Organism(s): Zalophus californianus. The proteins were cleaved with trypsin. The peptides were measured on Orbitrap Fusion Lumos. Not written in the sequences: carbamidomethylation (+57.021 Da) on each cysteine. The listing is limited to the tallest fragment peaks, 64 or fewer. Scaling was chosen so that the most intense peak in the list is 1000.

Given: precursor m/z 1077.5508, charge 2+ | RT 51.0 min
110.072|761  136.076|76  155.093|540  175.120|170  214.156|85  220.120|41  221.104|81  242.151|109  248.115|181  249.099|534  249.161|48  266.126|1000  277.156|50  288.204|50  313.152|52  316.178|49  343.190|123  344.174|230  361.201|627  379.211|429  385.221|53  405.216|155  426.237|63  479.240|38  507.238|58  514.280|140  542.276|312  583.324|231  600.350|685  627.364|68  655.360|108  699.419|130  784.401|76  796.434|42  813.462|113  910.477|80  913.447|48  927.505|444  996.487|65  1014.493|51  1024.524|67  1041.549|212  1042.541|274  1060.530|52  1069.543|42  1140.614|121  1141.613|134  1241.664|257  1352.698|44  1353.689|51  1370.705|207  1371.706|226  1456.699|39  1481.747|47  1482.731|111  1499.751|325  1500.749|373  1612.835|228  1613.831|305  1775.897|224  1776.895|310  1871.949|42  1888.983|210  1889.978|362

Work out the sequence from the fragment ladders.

The precursor appears at m/z 1077.5508 with charge 2+; its neutral mass is 2153.087 Da.

Start at 19.018 (water plus a proton) and follow the y series from the C-terminus:
y1 175.120: +156.102 = R
y2 288.204: +113.084 = L/I
y? 600.350: +312.146 = an unresolved gap
y? 699.419: +99.069 = V
y? 813.462: +114.043 = N
y? 927.505: +114.043 = N
y? 1041.549: +114.044 = N
y? 1140.614: +99.065 = V
y? 1241.664: +101.050 = T
y? 1370.705: +129.041 = E
y? 1499.751: +129.046 = E
y? 1612.835: +113.084 = L/I
y? 1775.897: +163.062 = Y
y? 1888.983: +113.086 = L/I
Taking the last y ion from MH+ leaves 265.11 = a mass that would fit H + Q

b series, N-terminal end first, starting from the mass of a proton (1.007):
b2 266.126: +265.119 = a mass that would fit H + Q
b3 379.211: +113.085 = L/I
b4 542.276: +163.065 = Y
b5 655.360: +113.084 = L/I
b6 784.401: +129.041 = E
b7 913.447: +129.046 = E
b8 1014.493: +101.046 = T

So far the sequence reads {265.119}LYLEETVNNNV{312.146}LR, with masses in place of the unread parts. L = Leu or Ile.

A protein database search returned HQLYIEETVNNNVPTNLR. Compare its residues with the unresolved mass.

HQ accounts for the 265.119 gap (calc. 265.117).
PTN accounts for the 312.146 gap (calc. 312.143).
Whole peptide: calculated 2153.087 Da, measured 2153.087.

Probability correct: 0.99
Identified fragments: 110.072 -> imm H | 136.076 -> imm Y | 175.120 -> y1 | 214.156 -> internal QL-CO | 242.151 -> internal QL | 248.115 -> b2-H2O | 249.099 -> b2-NH3 | 249.161 -> internal LY-CO | 266.126 -> b2 | 277.156 -> internal LY | 288.204 -> y2 | 313.152 -> internal PTN | 361.201 -> b3-H2O | 379.211 -> b3 | 385.221 -> y3-NH3 | 405.216 -> internal QLY | 426.237 -> internal PTNL | 514.280 -> a4 | 542.276 -> b4 | 583.324 -> y5-NH3 | 600.350 -> y5 | 627.364 -> a5 | 655.360 -> b5 | 699.419 -> y6 | 784.401 -> b6 | 796.434 -> y7-NH3 | 813.462 -> y7 | 910.477 -> y8-NH3 | 913.447 -> b7 | 927.505 -> y8 | 996.487 -> b8-H2O | 1014.493 -> b8 | 1024.524 -> y9-NH3 | 1041.549 -> y9 | 1140.614 -> y10 | 1141.613 -> y10 isotope | 1241.664 -> y11 | 1352.698 -> y12-H2O | 1353.689 -> y12-NH3 | 1370.705 -> y12 | 1371.706 -> y12 isotope | 1481.747 -> y13-H2O | 1482.731 -> y13-NH3 | 1499.751 -> y13 | 1500.749 -> y13 isotope | 1612.835 -> y14 | 1613.831 -> y14 isotope | 1775.897 -> y15 | 1776.895 -> y15 isotope | 1871.949 -> y16-NH3 | 1888.983 -> y16 | 1889.978 -> y16 isotope